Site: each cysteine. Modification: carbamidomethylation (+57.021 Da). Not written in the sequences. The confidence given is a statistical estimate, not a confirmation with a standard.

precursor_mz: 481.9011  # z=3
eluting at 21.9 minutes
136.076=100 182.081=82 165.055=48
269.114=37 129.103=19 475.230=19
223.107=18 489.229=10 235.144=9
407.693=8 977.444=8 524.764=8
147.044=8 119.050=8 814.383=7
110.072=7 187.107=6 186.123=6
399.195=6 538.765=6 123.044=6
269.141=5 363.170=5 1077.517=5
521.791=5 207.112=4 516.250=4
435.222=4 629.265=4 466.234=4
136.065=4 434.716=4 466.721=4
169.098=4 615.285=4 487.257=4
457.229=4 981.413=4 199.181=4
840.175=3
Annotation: 110.072 H immonium | 136.076 Y immonium | 169.098 b2-NH3 | 182.081 y1 | 186.123 b2 | 187.107 VS internal | 269.114 y2 | 363.170 b6-H2O++ | 407.693 b7++ | 475.230 y8-NH3++ | 489.229 b8++ | 538.765 b9++ | 615.285 b5 | 814.383 b7 | 977.444 b8
Top hit: GKEYHQAYVVSY - very high
Modified residues: none
Chemical formula: C67H94N16O20
Theoretical neutral mass: 1442.6830 Da
Error: -1.1 ppm
Bond coverage: 7 of 11
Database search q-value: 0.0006
Taxon: Salmo salar
Observed mass: 1442.681 Da

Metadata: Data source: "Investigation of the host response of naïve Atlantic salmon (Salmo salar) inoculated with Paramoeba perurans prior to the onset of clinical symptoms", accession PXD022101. The sample analysed here came from Salmo salar. Conditions of this sample: material: blood serum. The protease used was trypsin. The instrument in this experiment was Q Exactive; ions were fragmented by HCD.